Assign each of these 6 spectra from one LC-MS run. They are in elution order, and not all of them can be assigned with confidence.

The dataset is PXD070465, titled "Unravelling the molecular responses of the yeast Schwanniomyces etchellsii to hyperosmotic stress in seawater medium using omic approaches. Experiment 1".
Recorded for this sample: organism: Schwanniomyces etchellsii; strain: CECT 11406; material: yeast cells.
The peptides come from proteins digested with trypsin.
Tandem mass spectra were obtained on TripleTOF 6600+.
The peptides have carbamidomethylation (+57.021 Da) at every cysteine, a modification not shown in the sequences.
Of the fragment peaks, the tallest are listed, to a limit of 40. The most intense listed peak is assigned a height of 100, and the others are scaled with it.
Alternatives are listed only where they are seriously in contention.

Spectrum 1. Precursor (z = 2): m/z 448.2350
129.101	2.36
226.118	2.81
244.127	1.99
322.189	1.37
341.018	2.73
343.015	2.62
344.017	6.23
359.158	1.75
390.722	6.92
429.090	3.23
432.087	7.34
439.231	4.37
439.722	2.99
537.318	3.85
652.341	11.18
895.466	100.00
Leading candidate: DKDSKFR
Confidence: 0.85
Precursor mass error: -0.5 ppm | Bond coverage: 4 of 6 | Residues the ladder does not order: S4-K5, F6-R7
Fragment ions: 895.47 [precursor] | 652.34 [y5] | 390.72 [y6(2+)] | 439.23 [precursor-H2O(2+)] | 537.32 [y4] | 439.72 [precursor-NH3(2+)] | 226.12 [b2-H2O] | 244.13 [b2] | 359.16 [b3] | 322.19 [y2]

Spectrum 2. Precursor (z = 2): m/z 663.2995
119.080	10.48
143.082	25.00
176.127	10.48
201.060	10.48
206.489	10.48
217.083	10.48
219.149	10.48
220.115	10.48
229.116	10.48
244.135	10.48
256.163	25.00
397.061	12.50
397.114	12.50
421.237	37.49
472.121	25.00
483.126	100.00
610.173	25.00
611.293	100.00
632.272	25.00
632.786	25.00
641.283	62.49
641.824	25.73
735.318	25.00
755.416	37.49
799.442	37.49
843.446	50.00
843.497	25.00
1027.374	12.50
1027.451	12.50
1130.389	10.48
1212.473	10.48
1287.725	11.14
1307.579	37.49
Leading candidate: unknown

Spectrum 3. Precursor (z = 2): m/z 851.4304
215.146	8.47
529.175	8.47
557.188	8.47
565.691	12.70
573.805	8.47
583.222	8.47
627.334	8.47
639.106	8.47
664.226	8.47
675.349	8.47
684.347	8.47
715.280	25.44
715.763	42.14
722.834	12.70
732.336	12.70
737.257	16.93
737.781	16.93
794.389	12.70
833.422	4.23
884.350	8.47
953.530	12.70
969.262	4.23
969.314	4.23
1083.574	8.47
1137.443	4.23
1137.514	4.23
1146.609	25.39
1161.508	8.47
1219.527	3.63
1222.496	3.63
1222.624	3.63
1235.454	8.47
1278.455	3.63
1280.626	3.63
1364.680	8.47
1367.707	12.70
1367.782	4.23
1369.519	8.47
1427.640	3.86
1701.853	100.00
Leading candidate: no confident match

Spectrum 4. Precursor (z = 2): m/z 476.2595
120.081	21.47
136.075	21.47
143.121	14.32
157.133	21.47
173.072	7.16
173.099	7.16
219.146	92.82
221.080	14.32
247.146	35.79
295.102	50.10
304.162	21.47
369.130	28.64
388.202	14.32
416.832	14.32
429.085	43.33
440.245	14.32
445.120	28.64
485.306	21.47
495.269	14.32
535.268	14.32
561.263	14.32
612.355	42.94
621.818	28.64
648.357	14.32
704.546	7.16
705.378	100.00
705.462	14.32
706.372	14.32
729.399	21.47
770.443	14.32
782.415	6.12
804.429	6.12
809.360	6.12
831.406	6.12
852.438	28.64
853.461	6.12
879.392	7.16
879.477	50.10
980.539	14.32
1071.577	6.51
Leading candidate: VFGIETSAK
Confidence: 0.50
Fragment ions: 705.38 [y7] | 219.15 [a2] | 247.15 [b2] | 852.44 [y8] | 120.08 [imm(F)] | 304.16 [b3] | 535.27 [y5] | 648.36 [y6]

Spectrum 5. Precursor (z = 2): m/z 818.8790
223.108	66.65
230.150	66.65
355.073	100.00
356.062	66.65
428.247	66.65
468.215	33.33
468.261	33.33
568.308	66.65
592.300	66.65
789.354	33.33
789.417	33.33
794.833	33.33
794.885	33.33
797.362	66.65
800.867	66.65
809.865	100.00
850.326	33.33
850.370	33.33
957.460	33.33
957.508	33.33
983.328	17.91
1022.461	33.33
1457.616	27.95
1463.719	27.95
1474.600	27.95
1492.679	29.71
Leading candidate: unassigned

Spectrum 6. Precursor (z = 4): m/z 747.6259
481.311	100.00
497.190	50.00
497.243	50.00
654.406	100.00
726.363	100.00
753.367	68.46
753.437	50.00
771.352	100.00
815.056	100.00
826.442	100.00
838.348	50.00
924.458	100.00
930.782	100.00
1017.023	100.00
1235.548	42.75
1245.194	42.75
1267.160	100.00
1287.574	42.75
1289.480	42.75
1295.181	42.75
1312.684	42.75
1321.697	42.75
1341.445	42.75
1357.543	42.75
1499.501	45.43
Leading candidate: unidentified